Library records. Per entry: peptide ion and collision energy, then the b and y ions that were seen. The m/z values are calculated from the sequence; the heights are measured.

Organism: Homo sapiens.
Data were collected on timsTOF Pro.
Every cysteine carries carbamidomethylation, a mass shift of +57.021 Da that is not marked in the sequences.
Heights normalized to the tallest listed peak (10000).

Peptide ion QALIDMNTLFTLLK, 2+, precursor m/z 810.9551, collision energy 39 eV
313.187(5469) (b3),
426.271(10000) (b4),
474.329(4844) (y4),
541.298(5234) (b5),
621.397(4297) (y5),
734.481(3438) (y6),
835.529(4844) (y7),
949.572(3828) (y8),
1000.513(3750) (b9),
1080.612(6953) (y9),
1195.639(4375) (y10),
1308.723(3984) (y11),
1421.807(3828) (y12)

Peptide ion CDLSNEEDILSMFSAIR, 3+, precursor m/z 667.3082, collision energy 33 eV
446.272(756) (y4),
593.341(7729) (y5),
719.266(6133) (b6),
724.381(6304) (y6),
811.413(4285) (y7),
848.309(10000) (b7),
924.497(4958) (y8),
963.336(7983) (b8)

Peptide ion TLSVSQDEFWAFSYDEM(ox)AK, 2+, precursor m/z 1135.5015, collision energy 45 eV
302.171(5845) (b3),
494.228(5356) (y4),
772.318(4316) (y6),
859.350(2842) (y7),
860.400(10000) (b8),
1007.468(5737) (b9),
1077.456(2515) (y9),
1263.535(4810) (y10)

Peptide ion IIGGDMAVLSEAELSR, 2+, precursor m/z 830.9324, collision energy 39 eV
262.151(5679) (y2),
587.286(6001) (b6),
658.323(10000) (b7),
704.357(7041) (y6),
757.391(5518) (b8),
791.389(7441) (y7),
904.473(7520) (y8),
1003.542(4641) (y9),
1074.579(3601) (y10),
1086.550(3440) (b11),
1205.620(5679) (y11),
1320.646(1600) (y12)

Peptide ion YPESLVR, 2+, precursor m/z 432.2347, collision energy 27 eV
261.123(7368) (b2),
274.187(6577) (y2),
474.303(4946) (y4),
590.282(10000) (b5),
603.346(5000) (y5),
700.399(4736) (y6)

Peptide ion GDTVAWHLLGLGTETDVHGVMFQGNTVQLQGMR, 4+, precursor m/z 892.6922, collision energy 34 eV
306.159(6753) (y2),
491.239(10000) (y4),
604.324(6177) (y5),
630.288(5796) (b6),
732.382(6753) (y6),
767.347(5796) (b7),
831.451(4585) (y7),
1220.642(5352) (b12),
1233.099(5415) (b23 2+),
1261.610(5479) (b24 2+)

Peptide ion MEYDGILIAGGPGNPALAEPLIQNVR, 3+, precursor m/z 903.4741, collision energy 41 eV
388.230(3311) (y3),
420.259(6357) (y7 2+),
516.289(5830) (y4),
539.181(10000) (b4),
596.202(7217) (b5),
629.373(5498) (y5),
660.885(8213) (y12 2+),
709.286(5366) (b6),
742.457(5034) (y6),
794.944(5229) (y15 2+),
822.370(4966) (b7),
823.455(5098) (y16 2+),
839.510(3311) (y7),
851.965(7949) (y17 2+),
887.484(7681) (y18 2+),
935.454(7285) (b8),
968.552(7485) (y8),
1006.491(6426) (b9),
1039.589(4370) (y9),
1063.513(1854) (b10),
1120.534(2847) (b11),
1152.674(4966) (y10),
1223.711(3643) (y11),
1320.763(3643) (y12),
1434.806(3511) (y13)

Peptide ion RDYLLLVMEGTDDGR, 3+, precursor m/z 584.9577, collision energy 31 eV
232.140(5352) (y2),
331.187(5439) (b5 2+),
347.167(1404) (y3),
375.157(3420) (y7 2+),
462.194(5835) (y4),
546.753(482) (y10 2+),
548.283(4561) (b4),
563.242(2280) (y5),
620.263(4429) (y6),
661.367(7764) (b5),
749.306(5000) (y7),
774.451(7544) (b6),
873.519(10000) (b7),
880.346(9868) (y8),
979.415(3289) (y9),
1004.560(3552) (b8)